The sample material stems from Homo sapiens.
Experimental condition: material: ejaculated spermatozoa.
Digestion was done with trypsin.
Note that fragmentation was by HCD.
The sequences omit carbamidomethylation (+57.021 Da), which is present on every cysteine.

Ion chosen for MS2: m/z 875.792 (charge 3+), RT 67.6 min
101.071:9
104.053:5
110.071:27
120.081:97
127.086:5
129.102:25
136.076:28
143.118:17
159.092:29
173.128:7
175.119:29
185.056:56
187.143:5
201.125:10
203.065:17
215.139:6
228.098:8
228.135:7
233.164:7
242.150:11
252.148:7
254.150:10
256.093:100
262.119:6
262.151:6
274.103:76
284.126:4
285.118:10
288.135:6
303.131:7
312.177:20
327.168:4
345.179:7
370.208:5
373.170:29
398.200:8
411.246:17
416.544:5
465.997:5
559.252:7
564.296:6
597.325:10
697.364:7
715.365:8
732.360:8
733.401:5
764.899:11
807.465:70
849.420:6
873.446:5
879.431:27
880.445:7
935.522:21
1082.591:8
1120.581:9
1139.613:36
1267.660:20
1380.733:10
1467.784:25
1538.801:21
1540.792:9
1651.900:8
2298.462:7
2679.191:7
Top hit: DSAVWTGGSILASLQGFQPLWVHR (confident)
Modifications: none | Elemental formula: C121H181N33O33 | Monoisotopic mass: 2624.3500 Da | Matched intensity: 72% | Bond coverage: 17 of 23 | Taxon: Homo sapiens | Neutral mass: 2624.354 Da | Order taken from the database: D1-S2, T6-I10, P19-L20
Annotated peaks: [(175.119, "y1"), (312.177, "y2"), (411.246, "y3"), (597.325, "y4"), (807.465, "y6"), (935.522, "y7"), (1082.591, "y8"), (1139.613, "y9"), (1267.660, "y10"), (1380.733, "y11"), (1467.784, "y12"), (1538.801, "y13"), (1651.900, "y14"), (203.065, "b2"), (274.103, "b3"), (373.170, "b4"), (559.252, "b5"), (185.056, "b2-H2O"), (256.093, "b3-H2O"), (345.179, "a4"), (173.128, "SI-CO internal"), (201.125, "SI internal"), (242.150, "LQ internal"), (288.135, "WT internal"), (303.131, "TGGS internal"), (101.071, "immonium Q"), (110.071, "immonium H"), (120.081, "immonium F"), (159.092, "immonium W")]